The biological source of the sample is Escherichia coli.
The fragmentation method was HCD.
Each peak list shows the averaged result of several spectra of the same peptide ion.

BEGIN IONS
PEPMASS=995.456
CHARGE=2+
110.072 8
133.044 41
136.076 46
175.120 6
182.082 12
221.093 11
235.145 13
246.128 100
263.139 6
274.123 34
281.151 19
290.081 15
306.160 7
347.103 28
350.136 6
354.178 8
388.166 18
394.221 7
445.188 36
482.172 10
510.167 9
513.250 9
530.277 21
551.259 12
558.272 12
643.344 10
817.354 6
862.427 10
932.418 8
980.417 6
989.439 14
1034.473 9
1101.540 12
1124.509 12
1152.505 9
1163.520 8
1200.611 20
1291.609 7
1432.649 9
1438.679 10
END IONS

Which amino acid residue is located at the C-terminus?
Y, that is, tyrosine.

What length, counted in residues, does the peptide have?
Peptide length = 17 residues.

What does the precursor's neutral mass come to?
1988.897 Da; that is (m/z − 1.00728) times 2.

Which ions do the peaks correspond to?
182.08 is y1; 281.15 is y2; 1432.65 is y12; 274.12 is b2; 388.17 is b3; 445.19 is b4; 558.27 is b5; 1101.54 is b10; 1200.61 is b11; 263.14 is y2-H2O; 133.04 is a1; 246.13 is a2; 530.28 is a5; 221.09 is int GY; 290.08 is int C(cam)E; 347.10 is int C(cam)EG; 350.14 is int EGY; 510.17 is int C(cam)EGY; 136.08 is immonium Y

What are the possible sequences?
C(cam)INGITANKEVC(cam)EGYVY, 99%

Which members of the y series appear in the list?
y1, y2 and y12.